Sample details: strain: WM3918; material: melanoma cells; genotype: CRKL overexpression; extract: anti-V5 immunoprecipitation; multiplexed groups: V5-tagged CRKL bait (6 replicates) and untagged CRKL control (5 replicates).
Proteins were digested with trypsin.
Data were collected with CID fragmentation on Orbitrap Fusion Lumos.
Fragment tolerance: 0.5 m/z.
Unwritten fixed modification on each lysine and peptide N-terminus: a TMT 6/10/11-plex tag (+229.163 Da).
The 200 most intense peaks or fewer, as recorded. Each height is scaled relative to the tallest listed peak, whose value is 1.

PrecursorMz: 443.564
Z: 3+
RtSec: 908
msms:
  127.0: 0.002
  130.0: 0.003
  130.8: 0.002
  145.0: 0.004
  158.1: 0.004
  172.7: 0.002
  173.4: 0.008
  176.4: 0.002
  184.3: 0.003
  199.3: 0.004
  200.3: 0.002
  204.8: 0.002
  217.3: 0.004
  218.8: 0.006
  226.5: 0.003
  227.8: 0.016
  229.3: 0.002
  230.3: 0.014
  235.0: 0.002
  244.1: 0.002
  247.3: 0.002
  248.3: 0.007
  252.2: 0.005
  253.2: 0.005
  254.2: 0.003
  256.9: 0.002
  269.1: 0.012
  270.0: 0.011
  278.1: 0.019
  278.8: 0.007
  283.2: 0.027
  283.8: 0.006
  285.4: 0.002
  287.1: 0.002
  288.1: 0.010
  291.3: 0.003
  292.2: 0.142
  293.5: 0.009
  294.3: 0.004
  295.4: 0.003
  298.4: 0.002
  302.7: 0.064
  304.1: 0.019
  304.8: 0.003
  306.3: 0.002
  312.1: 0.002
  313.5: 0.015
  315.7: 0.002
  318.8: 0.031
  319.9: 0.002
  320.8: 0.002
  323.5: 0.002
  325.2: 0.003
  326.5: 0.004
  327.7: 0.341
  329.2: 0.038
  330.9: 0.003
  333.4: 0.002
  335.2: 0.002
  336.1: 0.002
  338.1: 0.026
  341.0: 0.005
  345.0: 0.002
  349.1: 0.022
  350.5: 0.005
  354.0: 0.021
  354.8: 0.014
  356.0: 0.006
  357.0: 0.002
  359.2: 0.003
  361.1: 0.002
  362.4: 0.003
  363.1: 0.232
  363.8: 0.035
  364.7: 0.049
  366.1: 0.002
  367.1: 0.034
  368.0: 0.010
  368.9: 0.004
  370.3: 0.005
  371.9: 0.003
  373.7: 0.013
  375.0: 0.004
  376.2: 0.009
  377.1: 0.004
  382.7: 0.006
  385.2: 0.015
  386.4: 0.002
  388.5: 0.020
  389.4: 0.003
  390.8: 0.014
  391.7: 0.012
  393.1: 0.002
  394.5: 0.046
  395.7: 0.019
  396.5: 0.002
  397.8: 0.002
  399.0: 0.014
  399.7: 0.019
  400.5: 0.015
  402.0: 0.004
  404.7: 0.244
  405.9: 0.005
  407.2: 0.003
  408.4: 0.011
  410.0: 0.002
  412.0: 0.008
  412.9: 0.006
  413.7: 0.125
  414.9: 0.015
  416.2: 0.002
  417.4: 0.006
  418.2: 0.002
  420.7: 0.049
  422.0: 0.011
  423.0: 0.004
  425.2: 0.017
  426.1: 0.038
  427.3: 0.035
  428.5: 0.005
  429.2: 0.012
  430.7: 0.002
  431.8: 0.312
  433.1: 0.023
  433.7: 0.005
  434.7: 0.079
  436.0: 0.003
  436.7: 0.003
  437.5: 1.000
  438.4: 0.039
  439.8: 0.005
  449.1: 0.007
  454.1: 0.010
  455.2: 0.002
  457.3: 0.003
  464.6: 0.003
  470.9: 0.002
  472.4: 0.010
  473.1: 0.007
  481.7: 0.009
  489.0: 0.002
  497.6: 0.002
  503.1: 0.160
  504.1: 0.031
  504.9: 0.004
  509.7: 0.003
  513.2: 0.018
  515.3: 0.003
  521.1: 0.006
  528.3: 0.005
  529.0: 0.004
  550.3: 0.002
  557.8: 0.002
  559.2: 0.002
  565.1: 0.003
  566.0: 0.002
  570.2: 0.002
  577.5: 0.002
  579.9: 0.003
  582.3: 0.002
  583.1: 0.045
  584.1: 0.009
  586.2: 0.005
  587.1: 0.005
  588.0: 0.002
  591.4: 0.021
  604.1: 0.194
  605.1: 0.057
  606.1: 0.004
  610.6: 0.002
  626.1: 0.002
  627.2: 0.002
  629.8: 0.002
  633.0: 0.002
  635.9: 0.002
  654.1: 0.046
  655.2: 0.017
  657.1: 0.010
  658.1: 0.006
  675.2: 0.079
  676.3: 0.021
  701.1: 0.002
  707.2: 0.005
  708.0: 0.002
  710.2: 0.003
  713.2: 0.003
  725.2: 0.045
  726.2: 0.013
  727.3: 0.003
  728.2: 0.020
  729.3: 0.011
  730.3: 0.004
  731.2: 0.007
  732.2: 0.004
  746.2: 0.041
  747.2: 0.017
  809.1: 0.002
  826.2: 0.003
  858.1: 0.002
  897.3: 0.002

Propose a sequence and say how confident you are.
HSEAATAQRE, 99%

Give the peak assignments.
mz,ion
292.2,b3^2+
302.7,y5^2+
327.7,b4^2+
338.1,y6^2+
354.0,b5-H2O^2+
363.1,b5^2+
367.1,b1
368.0,b1 M+1
404.7,b6-H2O^2+
413.7,b6^2+
426.1,a2
437.5,p-H2O^3+
503.1,y4
583.1,b3
584.1,b3 M+1
604.1,y5
605.1,y5 M+1
654.1,b4
655.2,b4 M+1
675.2,y6
676.3,y6 M+1
725.2,b5
726.2,b5 M+1
746.2,y7
747.2,y7 M+1